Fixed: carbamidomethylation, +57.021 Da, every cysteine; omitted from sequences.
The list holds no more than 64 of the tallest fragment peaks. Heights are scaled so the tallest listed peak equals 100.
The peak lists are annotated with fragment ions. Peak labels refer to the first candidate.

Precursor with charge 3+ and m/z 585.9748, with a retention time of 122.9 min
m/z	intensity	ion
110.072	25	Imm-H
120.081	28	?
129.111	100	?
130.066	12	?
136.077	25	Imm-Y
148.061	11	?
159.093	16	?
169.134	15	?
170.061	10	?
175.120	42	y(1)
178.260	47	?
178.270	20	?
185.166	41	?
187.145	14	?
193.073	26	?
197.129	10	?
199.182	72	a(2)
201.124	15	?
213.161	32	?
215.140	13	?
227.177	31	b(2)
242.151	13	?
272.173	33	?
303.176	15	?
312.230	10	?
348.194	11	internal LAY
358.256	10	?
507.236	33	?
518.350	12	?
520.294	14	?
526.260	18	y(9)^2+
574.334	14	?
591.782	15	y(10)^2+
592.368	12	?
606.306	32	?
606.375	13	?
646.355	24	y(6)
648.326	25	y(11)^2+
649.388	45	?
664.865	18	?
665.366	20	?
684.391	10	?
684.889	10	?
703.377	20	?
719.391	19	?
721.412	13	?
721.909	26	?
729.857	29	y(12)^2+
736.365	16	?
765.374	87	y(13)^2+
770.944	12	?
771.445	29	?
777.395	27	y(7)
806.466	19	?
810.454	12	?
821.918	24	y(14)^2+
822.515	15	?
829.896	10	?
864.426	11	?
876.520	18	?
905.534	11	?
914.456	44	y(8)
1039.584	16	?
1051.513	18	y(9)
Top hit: LLAYLMHHMGEVVSR
Confidence: 99%
Modifications: none
Calculated mass: 1754.8960 Da
Backbone bonds with an ion: 10 of 14
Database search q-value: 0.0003
Organism: Rhizobium etli

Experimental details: Derived from Rhizobium etli CFN 42. Recorded for this sample: strain: CFN42; material: bacteroids from root nodules; setting: symbiosis with Phaseolus vulgaris; time: 18 days post-inoculation. The sample was digested using trypsin. MS2 spectra: HCD, acquired on LTQ.